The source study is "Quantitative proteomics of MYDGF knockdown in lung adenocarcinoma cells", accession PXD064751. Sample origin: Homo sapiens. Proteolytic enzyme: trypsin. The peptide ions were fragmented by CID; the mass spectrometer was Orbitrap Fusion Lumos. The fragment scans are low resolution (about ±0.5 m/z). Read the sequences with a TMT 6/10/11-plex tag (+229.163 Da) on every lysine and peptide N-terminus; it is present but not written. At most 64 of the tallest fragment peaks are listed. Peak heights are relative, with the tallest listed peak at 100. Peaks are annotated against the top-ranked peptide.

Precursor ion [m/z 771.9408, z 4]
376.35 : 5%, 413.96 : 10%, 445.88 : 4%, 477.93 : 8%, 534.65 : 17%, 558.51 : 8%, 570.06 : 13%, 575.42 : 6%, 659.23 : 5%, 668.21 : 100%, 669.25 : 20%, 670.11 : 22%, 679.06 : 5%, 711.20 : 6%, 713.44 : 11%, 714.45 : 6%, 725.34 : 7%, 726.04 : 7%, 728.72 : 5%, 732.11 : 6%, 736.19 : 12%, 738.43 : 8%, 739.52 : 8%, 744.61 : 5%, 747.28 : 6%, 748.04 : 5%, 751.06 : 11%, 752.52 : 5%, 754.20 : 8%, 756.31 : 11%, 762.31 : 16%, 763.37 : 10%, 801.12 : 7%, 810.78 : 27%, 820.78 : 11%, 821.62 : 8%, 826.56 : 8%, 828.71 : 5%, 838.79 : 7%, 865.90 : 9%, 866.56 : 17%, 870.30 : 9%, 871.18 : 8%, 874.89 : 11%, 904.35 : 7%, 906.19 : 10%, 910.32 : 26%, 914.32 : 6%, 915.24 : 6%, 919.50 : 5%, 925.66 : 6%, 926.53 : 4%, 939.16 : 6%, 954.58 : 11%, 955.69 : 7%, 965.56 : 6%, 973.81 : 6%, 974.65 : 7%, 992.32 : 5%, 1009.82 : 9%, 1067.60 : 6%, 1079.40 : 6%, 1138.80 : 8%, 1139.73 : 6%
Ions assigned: 376.35 (y1); 413.96 (b5^2); 477.93 (b6^2); 570.06 (b8^2); 668.21 (y9^2); 713.44 (b4); 714.45 (b4 13C); 762.31 (b12^2); 810.78 (y12^2); 826.56 (b5); 874.89 (y13^2); 910.32 (y14^2); 954.58 (b6); 955.69 (b6 13C); 1009.82 (y16^2); 1067.60 (b7); 1138.80 (b8); 1139.73 (b8 13C)
Peptide: QLEILQLAQAQGLDPPTHHFELK [0.99]
Mods: only the fixed ones; Calculated monoisotopic mass: 3083.7173 Da; Intensity explained: 44%; Bonds covered: 11 of 22; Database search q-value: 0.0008; Protein: Coiled-coil and C2 domain-containing protein 1B (CC2D1B, Q5T0F9); Protein positions: 663-685; Species: Homo sapiens; Precursor neutral mass: 3083.734 Da; Stretches of unproven order: Q1-I4, L13-D14, P15-L22